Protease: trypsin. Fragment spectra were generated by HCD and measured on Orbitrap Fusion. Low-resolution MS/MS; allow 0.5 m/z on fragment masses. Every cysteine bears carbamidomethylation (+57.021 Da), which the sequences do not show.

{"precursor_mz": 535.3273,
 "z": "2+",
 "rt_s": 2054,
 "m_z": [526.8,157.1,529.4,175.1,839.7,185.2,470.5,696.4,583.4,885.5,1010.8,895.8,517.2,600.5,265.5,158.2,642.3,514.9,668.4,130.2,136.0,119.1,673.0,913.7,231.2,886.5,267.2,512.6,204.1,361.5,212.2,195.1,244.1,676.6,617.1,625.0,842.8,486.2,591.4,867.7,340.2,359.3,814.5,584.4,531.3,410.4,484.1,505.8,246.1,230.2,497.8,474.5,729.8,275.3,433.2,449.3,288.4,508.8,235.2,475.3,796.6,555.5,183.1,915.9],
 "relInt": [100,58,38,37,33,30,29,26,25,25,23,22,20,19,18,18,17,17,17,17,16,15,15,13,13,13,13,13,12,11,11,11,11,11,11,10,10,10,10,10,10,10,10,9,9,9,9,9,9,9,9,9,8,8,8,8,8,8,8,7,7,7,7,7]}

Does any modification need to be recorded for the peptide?
No, none.

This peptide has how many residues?
9 residues.

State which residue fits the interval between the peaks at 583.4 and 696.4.
Subtraction gives 113.0, which matches the residue mass of leucine or isoleucine (L/I) (113.1).

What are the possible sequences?
RALELIQAR
Reliability: 0.99

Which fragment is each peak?
y1-H2O	157.1
y1	175.1
y2	246.1
b4	470.5
parent-H2O++	526.8
a5	555.5
b5	583.4
b5 isotope	584.4
y5	600.5
b6	696.4
a7	796.6
y7	842.8
y8	913.7

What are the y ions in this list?
y1, y2, y5, y7 and y8.

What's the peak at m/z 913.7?
The peak at m/z 913.7 comes from y8, that is, the last 8 residues (ALELIQAR), charge 1+.

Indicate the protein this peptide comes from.
NAD-dependent malic enzyme (dme, A0A1S1P810), residues 653 to 661; it is shared, with other genes numbering 1.

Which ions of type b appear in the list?
b4, b5 and b6.